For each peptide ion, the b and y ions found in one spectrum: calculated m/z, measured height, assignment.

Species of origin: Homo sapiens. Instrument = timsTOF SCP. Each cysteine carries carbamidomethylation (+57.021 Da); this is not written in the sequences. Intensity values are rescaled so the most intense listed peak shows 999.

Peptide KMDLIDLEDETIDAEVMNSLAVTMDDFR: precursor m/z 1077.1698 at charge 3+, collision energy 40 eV
437.214 639 y3+
552.241 894 y4+
601.338 571 b5+
683.282 511 y5+
766.363 977 b13++
784.329 999 y6+
801.882 579 b14++
866.403 511 b15++
883.398 466 y7+
954.435 593 y8+
958.491 466 b8+
981.458 901 b17++
1014.474 188 y18++
1038.479 736 b18++
1081.995 661 b19++
1174.056 751 b21++
1201.030 811 y21++
1223.590 841 b22++
1268.594 443 y11+

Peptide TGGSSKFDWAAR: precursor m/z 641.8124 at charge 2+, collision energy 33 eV
503.272 922 y4+
618.299 730 y5+
665.325 999 b7+
765.368 442 y6+
893.463 836 y7+
980.495 586 y8+
1181.570 394 y11+

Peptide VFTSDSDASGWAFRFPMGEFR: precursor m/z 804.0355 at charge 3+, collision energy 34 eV
247.144 707 b2+
322.187 617 y2+
348.192 625 b3+
435.224 918 b4+
520.261 999 y8++
550.251 715 b5+
736.345 690 y6+
794.380 641 y13++
829.898 991 y14++
1031.957 845 y18++
1082.481 828 y19++

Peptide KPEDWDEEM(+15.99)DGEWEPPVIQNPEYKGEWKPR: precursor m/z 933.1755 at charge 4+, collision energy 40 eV
355.198 999 b3+
386.169 799 b6++
386.709 722 y6++
450.756 891 y7++
646.243 653 b10++
739.275 684 b12++
771.331 484 b6+
772.410 469 y6+
832.315 69 b13++
896.836 730 b14++
900.373 338 b7+
920.989 522 y15++
969.515 669 y16++
1029.416 423 b8+
1034.036 692 y17++
1063.568 377 y8+
1348.500 69 b11+

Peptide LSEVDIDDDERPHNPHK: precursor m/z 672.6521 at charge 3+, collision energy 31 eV
330.166 640 b3+
381.224 503 y3+
429.234 999 b4+
680.305 762 y11++
736.847 404 y12++
794.361 679 y13++
843.895 823 y14++
866.892 785 b15++
908.416 595 y15++
951.932 595 y16++

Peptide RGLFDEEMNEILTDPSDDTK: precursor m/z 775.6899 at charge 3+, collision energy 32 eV
327.214 439 b3+
331.653 621 y6++
363.187 350 y3+
478.214 583 y4+
489.721 150 b8++
496.233 721 y9++
546.743 599 b9++
552.775 710 y10++
565.246 233 y5+
589.309 511 b5+
611.264 955 b10++
617.296 461 y11++
662.299 383 y6+
667.806 400 b11++
674.317 577 y12++
718.352 233 b6+
724.348 416 b12++
739.838 444 y13++
774.872 305 b13++
777.326 721 y7+
832.385 461 b14++
847.394 716 b7+
878.374 999 y8+
880.912 611 b15++
978.435 522 b8+
991.458 450 y9+
1092.478 261 b9+
1104.542 344 y10+
1221.521 322 b10+
1233.584 333 y11+
1334.604 621 b11+
1347.627 516 y12+

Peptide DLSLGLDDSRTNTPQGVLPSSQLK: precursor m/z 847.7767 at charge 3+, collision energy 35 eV
486.256 190 b5+
577.332 591 y11++
659.372 61 y6+
694.836 999 b13++
772.456 564 y7+
829.394 734 b8+
885.437 679 b17++
971.995 578 y18++
1028.537 544 y19++
1057.048 482 y20++
1113.590 326 y21++

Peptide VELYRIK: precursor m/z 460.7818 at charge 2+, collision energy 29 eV
260.197 274 y2+
342.202 411 b3+
416.298 408 y3+
579.361 582 y4+
661.367 305 b5+
692.445 999 y5+
774.451 265 b6+
821.488 469 y6+

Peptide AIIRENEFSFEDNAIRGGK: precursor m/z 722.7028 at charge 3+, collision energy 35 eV
358.214 882 y7++
413.725 505 b7++
415.728 128 y8++
417.257 48 y4+
454.314 282 b4+
480.249 776 y9++
487.259 494 b8++
530.341 622 y5+
530.775 478 b9++
553.783 595 y10++
597.299 595 y11++
601.378 819 y6+
697.399 340 b6+
715.421 330 y7+
792.376 351 y14++
818.884 500 b14++
826.442 537 b7+
830.448 999 y8+
856.897 404 y15++
959.490 255 y9+
973.510 287 b8+
981.987 377 b17++
991.490 356 y17++
1010.498 404 b18++
1060.542 340 b9+
1106.559 414 y10+
1193.591 414 y11+
1207.611 106 b10+

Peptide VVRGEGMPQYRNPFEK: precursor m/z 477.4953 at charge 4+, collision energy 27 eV
276.155 291 y2+
412.267 520 b4+
477.246 615 y7++
520.277 554 y4+
541.275 516 y8++
541.309 474 b5+
589.801 999 y9++
598.331 802 b6+
634.320 263 y5+
683.832 671 y11++
694.349 652 b12++
729.371 389 b7+
953.484 253 y7+
954.483 324 b9+
1081.542 267 y8+